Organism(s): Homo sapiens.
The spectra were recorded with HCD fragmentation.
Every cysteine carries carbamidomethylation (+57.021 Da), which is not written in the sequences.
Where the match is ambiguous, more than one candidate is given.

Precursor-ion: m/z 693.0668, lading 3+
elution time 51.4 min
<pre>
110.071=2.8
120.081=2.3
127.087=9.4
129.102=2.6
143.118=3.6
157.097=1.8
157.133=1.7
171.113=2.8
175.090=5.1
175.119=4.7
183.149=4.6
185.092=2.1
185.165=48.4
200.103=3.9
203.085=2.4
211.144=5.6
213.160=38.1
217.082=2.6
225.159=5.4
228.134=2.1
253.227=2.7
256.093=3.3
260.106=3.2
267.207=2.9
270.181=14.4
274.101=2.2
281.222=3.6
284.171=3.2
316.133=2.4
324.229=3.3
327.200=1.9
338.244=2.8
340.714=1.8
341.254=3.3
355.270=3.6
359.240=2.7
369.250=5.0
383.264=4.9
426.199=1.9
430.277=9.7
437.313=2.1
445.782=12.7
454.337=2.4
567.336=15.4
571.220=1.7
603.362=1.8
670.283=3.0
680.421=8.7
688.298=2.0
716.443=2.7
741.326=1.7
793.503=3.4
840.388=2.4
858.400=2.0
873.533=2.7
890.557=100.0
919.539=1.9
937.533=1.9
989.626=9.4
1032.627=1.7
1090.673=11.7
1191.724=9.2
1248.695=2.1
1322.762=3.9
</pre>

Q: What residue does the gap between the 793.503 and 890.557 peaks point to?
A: A difference of 97.054 is observed; it matches proline (P), residue mass 97.053.

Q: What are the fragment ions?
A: y1 (175.119), y3 (359.240), y4 (430.277), y5 (567.336), y5^2 (284.171), y6 (680.421), y6^2 (340.714), y7 (793.503), y8 (890.557), y8^2 (445.782), y9 (989.626), y10 (1090.673), y11 (1191.724), y12 (1322.762), b2 (213.160), b4 (369.250), y8-NH3 (873.533), a2 (185.165), a4 (341.254), internal VG-CO (129.102), internal GL-CO (143.118), internal VG (157.097), internal GL (171.113), internal PL-CO (183.149), internal PL (211.144), internal SE (217.082), internal GLG (228.134), internal GSE-H2O (256.093), internal LVG (270.181), internal GSE (274.101), internal PLL (324.229), internal VGLG (327.200), internal LVGL (383.264), internal PLLHAA (603.362), imm H (110.071)

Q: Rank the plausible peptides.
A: VLVGLGSEMTTVPLLHAAIR 99%

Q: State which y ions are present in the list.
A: y1, y3, y4, y5, y6, y7, y8, y9, y10, y11 and y12.